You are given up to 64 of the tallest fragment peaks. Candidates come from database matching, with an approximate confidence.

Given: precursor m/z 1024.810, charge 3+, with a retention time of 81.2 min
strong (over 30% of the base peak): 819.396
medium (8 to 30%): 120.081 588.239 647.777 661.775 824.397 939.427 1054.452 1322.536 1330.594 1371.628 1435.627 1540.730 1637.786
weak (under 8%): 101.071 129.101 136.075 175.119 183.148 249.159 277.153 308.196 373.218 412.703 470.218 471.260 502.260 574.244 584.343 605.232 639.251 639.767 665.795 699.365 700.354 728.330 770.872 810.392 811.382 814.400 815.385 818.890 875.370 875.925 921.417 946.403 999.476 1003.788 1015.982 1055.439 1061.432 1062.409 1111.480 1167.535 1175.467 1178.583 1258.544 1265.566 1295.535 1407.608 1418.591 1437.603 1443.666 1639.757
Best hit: LYQDAHM[Oxidation]ADNFLPPIYLDN[Deamidated]GQHEPTR (firm)
Mods: oxidation on M7 and deamidation on N19
Share of listed intensity explained: 85%
Bonds covered: 18 of 25
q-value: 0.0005
Observed mass: 3071.408 Da
Residues the ladder does not order: L1-Y2, Q3-H6, G20-H22, P24-T25
Fragment annotation: 101.07 (imm Q); 120.08 (imm F); 136.08 (imm Y); 175.12 (y1); 249.16 (a2); 277.15 (b2); 308.20 (internal-LPP); 373.22 (y3); 412.70 (y7(2+)); 470.22 (y8(2+)); 471.26 (internal-PPIY); 502.26 (y4); 574.24 (b5-NH3); 584.34 (internal-PPIYL); 588.24 (b10(2+)); 661.78 (b11(2+)); 665.80 (y11(2+)); 699.37 (internal-PPIYLD); 728.33 (b6); 770.87 (y13(2+)); 810.39 (y14-H2O(2+)); 819.40 (y14(2+)); 824.40 (y7); 875.37 (b7); 921.42 (y8-H2O); 939.43 (y8); 946.40 (b8); 1054.45 (y9); 1061.43 (b9); 1111.48 (b10-CH4SO); 1167.54 (y10); 1175.47 (b10); 1258.54 (b11-CH4SO); 1322.54 (b11); 1330.59 (y11); 1371.63 (b12-CH4SO); 1418.59 (b12-NH3); 1435.63 (b12); 1443.67 (y12); 1540.73 (y13); 1637.79 (y14)

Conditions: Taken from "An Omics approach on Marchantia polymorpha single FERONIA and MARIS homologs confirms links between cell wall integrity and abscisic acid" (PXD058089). Biological source: Marchantia polymorpha. Experimental condition: run type: fraction series; material: thallus with rhizoids; pooled conditions: Tak-1, Tak-2, Mpfer-1, Mpmri-1; extract: strong cation exchange fractionation; fraction: SCX fraction 8. Proteins were digested with trypsin. Setup: Q Exactive Plus, HCD.